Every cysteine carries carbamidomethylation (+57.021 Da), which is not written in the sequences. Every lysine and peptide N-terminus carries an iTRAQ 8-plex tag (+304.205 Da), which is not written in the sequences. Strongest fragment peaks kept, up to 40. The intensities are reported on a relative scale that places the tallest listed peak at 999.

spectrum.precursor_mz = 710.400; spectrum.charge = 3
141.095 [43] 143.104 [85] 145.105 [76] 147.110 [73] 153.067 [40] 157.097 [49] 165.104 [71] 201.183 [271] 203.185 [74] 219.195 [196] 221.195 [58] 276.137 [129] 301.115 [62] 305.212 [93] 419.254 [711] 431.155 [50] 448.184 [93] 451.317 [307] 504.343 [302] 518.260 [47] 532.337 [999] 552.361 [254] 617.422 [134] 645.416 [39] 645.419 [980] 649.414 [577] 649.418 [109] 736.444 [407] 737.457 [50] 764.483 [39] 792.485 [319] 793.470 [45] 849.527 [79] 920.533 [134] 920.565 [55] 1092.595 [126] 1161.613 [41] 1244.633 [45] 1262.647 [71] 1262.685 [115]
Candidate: NLIFQGDSTISPTK (99%)
Modified residues: only the fixed ones
Matched intensity: 70%
Bond coverage: 11 of 13
Order not fixed by the main ion series: G6-D7, S8-T9
Annotated peaks:
301.12,int. QGD
305.21,intact tag
419.25,b1+
448.18,int. FQGD
451.32,y1+
504.34,a2+
532.34,b2+
552.36,y2+
617.42,a3+
645.42,b3+
649.42,y3+
736.44,y4+
792.49,b4+
849.53,y5+
920.57,b5+
1092.60,b7+
1161.61,b8-H2O+
1262.69,b9-H2O+

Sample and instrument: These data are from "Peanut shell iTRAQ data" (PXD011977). Sample from Arachis hypogaea. Conditions of this sample: run type: fraction series; material: shell; extract: high-pH reversed-phase peptide fraction; itraq channels: mixed treatment conditions. Proteins were cut into peptides with trypsin. Spectrometer: TripleTOF 5600.